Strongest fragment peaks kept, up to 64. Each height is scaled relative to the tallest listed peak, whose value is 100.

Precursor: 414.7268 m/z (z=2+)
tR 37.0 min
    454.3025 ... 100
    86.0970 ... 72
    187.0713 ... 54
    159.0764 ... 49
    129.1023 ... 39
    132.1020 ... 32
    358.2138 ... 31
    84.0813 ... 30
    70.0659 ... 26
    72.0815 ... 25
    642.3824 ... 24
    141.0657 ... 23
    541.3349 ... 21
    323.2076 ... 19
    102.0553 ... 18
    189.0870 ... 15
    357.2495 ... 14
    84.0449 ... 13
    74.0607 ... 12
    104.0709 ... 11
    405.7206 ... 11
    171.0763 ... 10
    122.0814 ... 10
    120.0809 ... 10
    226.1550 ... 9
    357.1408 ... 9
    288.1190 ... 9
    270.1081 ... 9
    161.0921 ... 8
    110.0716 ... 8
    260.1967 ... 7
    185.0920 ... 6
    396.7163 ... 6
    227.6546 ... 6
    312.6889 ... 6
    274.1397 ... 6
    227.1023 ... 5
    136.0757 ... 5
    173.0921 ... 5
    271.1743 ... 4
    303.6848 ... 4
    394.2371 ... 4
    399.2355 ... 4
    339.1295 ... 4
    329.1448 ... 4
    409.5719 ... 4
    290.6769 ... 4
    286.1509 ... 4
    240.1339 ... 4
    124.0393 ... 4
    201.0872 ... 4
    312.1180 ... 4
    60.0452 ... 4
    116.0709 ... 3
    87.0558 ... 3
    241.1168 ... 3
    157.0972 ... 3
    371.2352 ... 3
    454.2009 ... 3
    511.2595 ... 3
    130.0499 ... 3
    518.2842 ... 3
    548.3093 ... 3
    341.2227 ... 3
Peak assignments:
ion	m/z
y1 +L	132.1020
y2 +K	260.1967
y3 +P	357.2495
y4 +P	454.3025
y4²⁺	227.6546
y5 +S	541.3349
y5²⁺	271.1743
y6 +T	642.3824
b2 +GE	187.0713
b3 +T	288.1190
y6-H2O²⁺	312.6889
b3-H2O	270.1081
b4-H2O	357.1408
a2	159.0764
prec-H2O²⁺	405.7206
internal-SP-CO	157.0972
internal-TS-CO	161.0921
internal-TS-H2O	171.0763
internal-SP	185.0920
internal-TS	189.0870
internal-PK	226.1550
internal-PPK	323.2076
imm(S)	60.0452
imm(P)	70.0659
imm(T)	74.0607
imm(E-H2O)	84.0449
imm(K-NH3)	84.0813
imm(L/I)	86.0970
imm(E)	102.0553
Peptide: GETSPPKL - confident
PTMs: none
Formula: C36H61N9O13
Calculated monoisotopic mass: 827.4389 Da
Mass error: +0.2 ppm
Matched intensity: 70%
Bonds covered: 6 of 7
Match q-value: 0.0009
From protein: DNA topoisomerase 3-alpha (TOP3A, Q13472)
Taxon: Homo sapiens

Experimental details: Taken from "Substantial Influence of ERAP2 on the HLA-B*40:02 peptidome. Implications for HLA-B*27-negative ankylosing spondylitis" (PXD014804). The biological material was derived from Homo sapiens. The sample: strain: HMy2.C1R transfected with HLA-B*40:02; material: B lymphoblastoid cells; extract: HLA class I-bound peptides (W6/32 immunoaffinity, acid elution). Digestion protocol: none (no protease). Acquisition details: instrument Q Exactive, fragmentation HCD.